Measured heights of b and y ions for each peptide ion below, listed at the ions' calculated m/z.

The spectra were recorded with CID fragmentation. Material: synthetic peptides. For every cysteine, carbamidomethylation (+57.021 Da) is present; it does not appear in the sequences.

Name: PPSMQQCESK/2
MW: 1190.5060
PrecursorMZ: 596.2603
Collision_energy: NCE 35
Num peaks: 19
195.113 18 b2
234.145 146 y2
282.145 24 b3
363.187 32 y3
390.171 80 y6++
413.185 36 b4
499.208 27 y8++
523.218 142 y4
541.244 123 b5
547.734 999 y9++
651.277 70 y5
669.302 66 b6
779.335 67 y6
829.333 54 b7
910.376 128 y7
958.376 345 b8
997.408 117 y8
1045.408 93 b9
1094.460 164 y9

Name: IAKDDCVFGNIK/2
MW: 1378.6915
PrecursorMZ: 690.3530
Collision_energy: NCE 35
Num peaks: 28
260.197 22 y2
313.223 27 b3
339.203 2 y6++
374.240 16 y3
419.218 2 y7++
428.250 91 b4
431.261 131 y4
475.226 2 b8++
503.737 2 b9++
534.245 1 y9++
543.277 147 b5
560.758 41 b10++
578.330 180 y5
598.292 999 y10++
617.300 27 b11++
633.811 452 y11++
677.398 53 y6
703.308 20 b6
802.376 97 b7
837.429 236 y7
949.445 76 b8
952.456 202 y8
1006.466 19 b9
1067.483 440 y9
1120.509 59 b10
1195.578 62 y10
1233.593 70 b11
1266.615 14 y11

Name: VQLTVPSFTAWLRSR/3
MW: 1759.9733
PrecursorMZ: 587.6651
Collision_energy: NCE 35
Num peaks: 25
175.119 4 y1
228.134 551 b2
262.151 6 y2
341.218 201 b3
359.211 3 y5++
394.730 3 y6++
418.252 4 y3
442.266 51 b4
445.254 9 y7++
531.336 30 y4
541.334 106 b5
562.304 46 y9++
610.830 535 y10++
660.365 374 y11++
710.888 999 y12++
717.415 22 y5
725.419 12 b7
750.422 15 b13++
788.453 7 y6
831.460 80 y14++
872.488 4 b8
889.500 1 y7
973.535 2 b9
1036.569 1 y8
1044.572 1 b10

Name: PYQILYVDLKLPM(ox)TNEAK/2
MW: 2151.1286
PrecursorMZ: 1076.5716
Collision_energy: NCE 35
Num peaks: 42
347.193 12 y3
389.182 424 b3
461.235 56 y4
502.266 349 b4
524.279 3 y9++
562.283 71 y5
615.350 325 b5
617.348 53 b10++
638.334 20 y11++
687.869 10 y12++
709.319 32 y6
722.416 5 b12++
769.400 11 y13++
778.413 497 b6
795.934 7 b13++
806.371 999 y7
846.457 24 b14++
877.482 371 b7
882.484 68 y15++
903.479 40 b15++
919.455 670 y8
946.514 124 y16++
968.000 28 b16++
992.509 479 b8
1003.519 34 b17++
1028.045 45 y17++
1047.550 392 y9
1105.593 311 b9
1160.634 604 y10
1233.688 240 b10
1275.661 558 y11
1346.772 839 b11
1374.730 413 y12
1443.825 15 b12
1537.793 420 y13
1590.860 23 b13
1650.877 158 y14
1691.908 18 b14
1763.961 34 y15
1805.951 13 b15
1892.020 2 y16
1934.993 16 b16

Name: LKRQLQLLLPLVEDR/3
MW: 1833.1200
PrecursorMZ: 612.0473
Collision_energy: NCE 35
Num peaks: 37
175.119 5 y1
242.186 8 b2
263.677 2 b4++
290.146 26 y2
316.174 1 y5++
320.219 4 b5++
364.701 223 y6++
384.248 23 b6++
398.287 11 b3
419.188 28 y3
421.243 50 y7++
440.790 106 b7++
497.332 466 b8++
518.257 86 y4
526.346 7 b4
534.327 3 y9++
553.874 818 b9++
598.356 3 y10++
602.400 16 b10++
631.341 46 y5
639.430 22 b5
654.898 2 y11++
658.942 45 b11++
708.477 39 b12++
728.394 999 y6
767.489 22 b6
772.998 53 b13++
796.978 34 y13++
830.511 36 b14++
841.478 153 y7
861.025 5 y14++
880.573 38 b7
954.562 47 y8
993.657 35 b8
1067.646 17 y9
1106.741 106 b9
1195.704 1 y10

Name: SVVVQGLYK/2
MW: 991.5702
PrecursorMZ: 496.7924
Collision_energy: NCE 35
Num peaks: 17
147.113 7 y1
187.108 289 b2
286.176 171 b3
304.674 2 y5++
310.176 85 y2
385.245 109 b4
403.742 255 y7++
423.260 11 y3
453.276 16 y8++
480.282 146 y4
513.303 34 b5
570.325 8 b6
608.340 197 y5
683.409 52 b7
707.409 392 y6
806.477 999 y7
846.472 35 b8

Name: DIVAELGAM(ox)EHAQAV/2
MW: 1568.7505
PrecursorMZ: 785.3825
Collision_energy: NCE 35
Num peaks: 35
229.118 21 b2
317.182 10 y3
328.187 45 b3
388.219 17 y4
399.224 49 b4
401.182 8 y7++
465.211 3 y9++
521.753 18 y10++
525.278 67 y5
528.266 111 b5
586.274 21 y11++
591.777 51 b11++
621.793 49 y12++
627.295 52 b12++
641.350 241 b6
654.321 99 y6
671.327 85 y13++
691.324 523 b13++
698.372 135 b7
726.843 999 b14++
727.869 563 y14++
769.409 119 b8
801.356 103 y7
872.393 107 y8
916.444 90 b9
929.415 384 y9
1042.499 120 y10
1045.487 54 b10
1171.541 73 y11
1182.546 54 b11
1242.578 56 y12
1253.583 60 b12
1341.647 11 y13
1381.642 63 b13
1452.679 3 b14

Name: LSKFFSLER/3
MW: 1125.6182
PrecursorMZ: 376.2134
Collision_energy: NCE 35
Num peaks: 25
152.584 1 y2++
165.113 1 b3++
175.119 15 y1
201.123 35 b2
209.126 22 y3++
238.647 1 b4++
252.642 32 y4++
304.162 115 y2
312.181 23 b5++
326.177 12 y5++
329.218 4 b3
355.697 34 b6++
399.711 4 y6++
412.239 10 b7++
417.246 117 y3
463.758 149 y7++
476.287 11 b4
476.761 11 b8++
504.278 93 y4
507.274 999 y8++
623.355 24 b5
651.346 13 y5
710.387 21 b6
798.414 37 y6
823.471 1 b7

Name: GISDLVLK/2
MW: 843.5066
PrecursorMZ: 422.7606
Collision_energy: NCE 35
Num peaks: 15
147.113 29 y1
171.113 205 b2
258.145 18 b3
260.197 47 y2
294.192 1 y5++
337.708 9 y6++
359.265 13 y3
373.172 32 b4
394.250 8 y7++
472.349 15 y4
486.256 11 b5
585.324 39 b6
587.376 37 y5
674.408 999 y6
698.408 62 b7